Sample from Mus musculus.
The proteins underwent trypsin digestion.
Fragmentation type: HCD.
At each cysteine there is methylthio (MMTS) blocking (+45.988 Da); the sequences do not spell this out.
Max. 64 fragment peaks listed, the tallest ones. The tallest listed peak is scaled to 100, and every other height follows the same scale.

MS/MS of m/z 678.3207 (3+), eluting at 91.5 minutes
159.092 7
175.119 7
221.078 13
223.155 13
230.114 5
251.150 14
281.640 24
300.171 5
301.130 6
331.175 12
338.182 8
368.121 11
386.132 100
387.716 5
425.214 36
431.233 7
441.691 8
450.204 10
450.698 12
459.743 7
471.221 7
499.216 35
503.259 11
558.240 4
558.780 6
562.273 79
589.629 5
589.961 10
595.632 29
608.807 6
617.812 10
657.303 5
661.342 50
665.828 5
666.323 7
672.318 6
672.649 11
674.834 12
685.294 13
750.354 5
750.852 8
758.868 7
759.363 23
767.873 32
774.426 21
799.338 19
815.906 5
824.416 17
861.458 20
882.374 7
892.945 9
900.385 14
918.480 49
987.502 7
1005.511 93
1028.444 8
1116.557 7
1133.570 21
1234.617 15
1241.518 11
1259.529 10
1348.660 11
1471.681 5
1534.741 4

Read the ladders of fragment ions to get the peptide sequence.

Precursor m/z = 678.3207, charge = 3+, neutral mass = 2031.940 Da.

y series (read from the C-terminus; start 19.018, water plus a proton):
y1 175.119: +156.101 = R
y2 338.182: +163.063 = Y
y3 425.214: +87.032 = S
y4 562.273: +137.059 = H
y5 661.342: +99.069 = V
y6 774.426: +113.084 = L/I
y7 861.458: +87.032 = S
y8 918.480: +57.022 = G
y9 1005.511: +87.031 = S
y10 1133.570: +128.059 = Q
y11 1234.617: +101.047 = T
y12 1348.660: +114.043 = N
y13 1534.741: +186.081 = W
MH+ exceeds the last y ion by 498.21, corresponding to an unresolved gap

b ladder (N-terminus first), start = proton (1.007):
b? 386.132: +385.125 = an unresolved gap
b? 499.216: +113.084 = L/I
b? 685.294: +186.078 = W
b? 799.338: +114.044 = N
b? 900.385: +101.047 = T
b? 1028.444: +128.059 = Q
b? 1259.529: +231.085 = an unresolved gap
b? 1471.681: +212.152 = a gap (could be L/I + V, in either order)

The steps fix [385.125]LWNTQSGSLVHSYR, where a mass stands for residues that they leave open. L stands for leucine or isoleucine, which have the same mass.

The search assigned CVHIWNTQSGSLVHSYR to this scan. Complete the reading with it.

C(mmts)VH weighs 385.124, for the gap of 385.125.
Total: 2031.941 Da calculated, 2031.940 Da from the precursor.

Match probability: 99%
Marked peaks: 386.132 = b3, 1005.511 = y9, 562.273 = y4, 661.342 = y5, 918.480 = y8, 425.214 = y3, 499.216 = b4, 767.873 = y13^2+, 595.632 = y15^3+, 281.640 = y4^2+, 759.363 = y13-NH3^2+, 774.426 = y6, 1133.570 = y10, 861.458 = y7, 799.338 = b6, 824.416 = y14^2+, 1234.617 = y11, 251.150 = internal HI, 900.385 = b7, 221.078 = a2, 223.155 = internal HI-CO, 685.294 = b5, 331.175 = y5^2+, 674.834 = y12^2+, 450.698 = b7^2+, 672.649 = p-NH3^3+, 1241.518 = b11-H2O, 1348.660 = y12, 503.259 = y9^2+, 368.121 = b3-H2O, 617.812 = y11^2+, 1259.529 = b11, 892.945 = y15^2+, 338.182 = y2, 441.691 = b7-H2O^2+, 1028.444 = b8, 882.374 = b7-H2O, 459.743 = y8^2+, 175.119 = y1, 159.092 = immonium W, 666.323 = y12-NH3^2+, 758.868 = y13-H2O^2+, 987.502 = y9-H2O, 431.233 = y7^2+, 471.221 = a4, 558.780 = y10-NH3^2+, 301.130 = internal WN, 608.807 = y11-H2O^2+, 672.318 = p-H2O^3+, 387.716 = y6^2+, 300.171 = internal IW, 665.828 = y12-H2O^2+, 1471.681 = b13, 815.906 = y14-NH3^2+, 657.303 = a5, 230.114 = internal TQ, 1534.741 = y13, 558.240 = b9^2+